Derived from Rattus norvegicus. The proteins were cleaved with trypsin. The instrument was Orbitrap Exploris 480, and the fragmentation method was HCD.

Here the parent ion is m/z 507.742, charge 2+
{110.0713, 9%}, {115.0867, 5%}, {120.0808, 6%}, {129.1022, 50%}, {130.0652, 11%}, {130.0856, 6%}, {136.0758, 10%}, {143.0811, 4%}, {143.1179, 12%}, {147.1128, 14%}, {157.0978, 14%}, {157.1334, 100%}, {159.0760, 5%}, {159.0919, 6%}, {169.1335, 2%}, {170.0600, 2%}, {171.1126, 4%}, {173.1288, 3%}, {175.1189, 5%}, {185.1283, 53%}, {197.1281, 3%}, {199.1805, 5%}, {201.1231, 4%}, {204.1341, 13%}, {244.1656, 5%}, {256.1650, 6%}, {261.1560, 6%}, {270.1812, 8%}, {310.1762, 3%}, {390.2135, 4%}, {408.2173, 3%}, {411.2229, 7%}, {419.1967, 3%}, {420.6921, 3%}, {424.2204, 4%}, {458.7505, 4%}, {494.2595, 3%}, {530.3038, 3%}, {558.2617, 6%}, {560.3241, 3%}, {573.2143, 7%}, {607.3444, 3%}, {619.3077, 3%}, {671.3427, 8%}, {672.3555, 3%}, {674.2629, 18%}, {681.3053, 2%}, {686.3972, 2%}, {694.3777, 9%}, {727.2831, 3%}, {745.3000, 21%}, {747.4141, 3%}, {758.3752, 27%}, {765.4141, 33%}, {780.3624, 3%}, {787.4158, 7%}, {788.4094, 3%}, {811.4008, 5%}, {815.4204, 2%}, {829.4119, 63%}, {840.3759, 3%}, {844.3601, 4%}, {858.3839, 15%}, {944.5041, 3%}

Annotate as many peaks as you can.
147.1128 is y1 +K; 261.1560 is y2 +N; 424.2204 is y3 +Y; 573.2143 is y4 +C[Methylthio]; 674.2629 is y5 +T; 745.3000 is y6 +A; 858.3839 is y7 +L; 157.0978 is b2 +GV; 270.1812 is b3 +L; 130.0856 is y1-NH3; 727.2831 is y6-H2O; 840.3759 is y7-H2O; 420.6921 is y7-H2O 2+; 129.1022 is a2; 136.0758 is imm Y

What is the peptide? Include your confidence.
GVLATC[Methylthio]YNK
How sure: very high

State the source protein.
EARP and GARP complex-interacting protein 1 (Eipr1, Q5PPK9), residues 78 to 86.

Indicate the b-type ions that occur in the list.
b2 and b3.

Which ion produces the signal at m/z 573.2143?
m/z 573.2143, ion y4, the last 4 residues (CYNK), charge 1+.